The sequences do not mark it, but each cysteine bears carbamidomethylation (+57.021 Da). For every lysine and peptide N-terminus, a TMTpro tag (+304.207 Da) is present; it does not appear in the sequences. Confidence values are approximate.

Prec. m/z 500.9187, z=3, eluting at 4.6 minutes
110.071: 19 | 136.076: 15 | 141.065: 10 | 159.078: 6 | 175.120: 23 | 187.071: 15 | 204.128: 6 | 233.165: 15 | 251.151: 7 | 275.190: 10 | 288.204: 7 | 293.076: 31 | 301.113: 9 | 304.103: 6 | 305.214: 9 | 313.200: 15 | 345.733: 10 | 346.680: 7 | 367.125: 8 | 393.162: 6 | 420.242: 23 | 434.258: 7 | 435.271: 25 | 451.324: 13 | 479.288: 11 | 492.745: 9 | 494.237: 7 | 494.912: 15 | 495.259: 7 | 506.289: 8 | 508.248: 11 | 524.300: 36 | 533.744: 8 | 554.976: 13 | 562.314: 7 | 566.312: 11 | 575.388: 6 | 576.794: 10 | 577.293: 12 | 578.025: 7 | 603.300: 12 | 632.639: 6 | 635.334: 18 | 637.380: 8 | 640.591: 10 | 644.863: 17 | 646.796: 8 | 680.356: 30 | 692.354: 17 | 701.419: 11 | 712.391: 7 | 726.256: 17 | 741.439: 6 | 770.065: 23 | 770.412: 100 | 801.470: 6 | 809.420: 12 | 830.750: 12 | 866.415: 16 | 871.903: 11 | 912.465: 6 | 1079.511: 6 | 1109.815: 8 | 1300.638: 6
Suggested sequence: DSQGENMFLR
Estimated probability: 99%
Also possible: none close
Mods: only the fixed ones
Calculated mass: 1499.7363 Da
Intensity explained: 25%
Backbone bonds with an ion: 8 of 9
Organism: Homo sapiens
Neutral mass: 1499.734 Da
Peak identities:
110.071: 19 "unknown" | 136.076: 15 "unknown" | 141.065: 10 "unknown" | 159.078: 6 "unknown" | 175.120: 23 "y1" | 187.071: 15 "unknown" | 204.128: 6 "unknown" | 233.165: 15 "unknown" | 251.151: 7 "unknown" | 275.190: 10 "unknown" | 288.204: 7 "y2" | 293.076: 31 "unknown" | 301.113: 9 "GEN internal" | 304.103: 6 "unknown" | 305.214: 9 "tag ion" | 313.200: 15 "unknown" | 345.733: 10 "unknown" | 346.680: 7 "unknown" | 367.125: 8 "unknown" | 393.162: 6 "NMF internal" | 420.242: 23 "b1" | 434.258: 7 "unknown" | 435.271: 25 "y3" | 451.324: 13 "unknown" | 479.288: 11 "unknown" | 492.745: 9 "unknown" | 494.237: 7 "unknown" | 494.912: 15 "precursor-H2O+++" | 495.259: 7 "unknown" | 506.289: 8 "unknown" | 508.248: 11 "unknown" | 524.300: 36 "unknown" | 533.744: 8 "unknown" | 554.976: 13 "unknown" | 562.314: 7 "unknown" | 566.312: 11 "y4" | 575.388: 6 "unknown" | 576.794: 10 "unknown" | 577.293: 12 "unknown" | 578.025: 7 "unknown" | 603.300: 12 "unknown" | 632.639: 6 "unknown" | 635.334: 18 "b3" | 637.380: 8 "unknown" | 640.591: 10 "unknown" | 644.863: 17 "unknown" | 646.796: 8 "unknown" | 680.356: 30 "y5" | 692.354: 17 "b4" | 701.419: 11 "unknown" | 712.391: 7 "unknown" | 726.256: 17 "unknown" | 741.439: 6 "unknown" | 770.065: 23 "unknown" | 770.412: 100 "unknown" | 801.470: 6 "unknown" | 809.420: 12 "unknown" | 830.750: 12 "unknown" | 866.415: 16 "y7" | 871.903: 11 "unknown" | 912.465: 6 "unknown" | 1079.511: 6 "unknown" | 1109.815: 8 "unknown" | 1300.638: 6 "unknown"

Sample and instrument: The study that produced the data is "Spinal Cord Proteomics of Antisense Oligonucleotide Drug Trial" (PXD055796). Species sampled: Homo sapiens. Sample conditions: run type: fraction series; material: spinal cord tissue; extract: high-pH reversed-phase peptide fraction; fraction: 56. Proteins were digested with trypsin. The instrument was Orbitrap Astral, and the fragmentation method was HCD.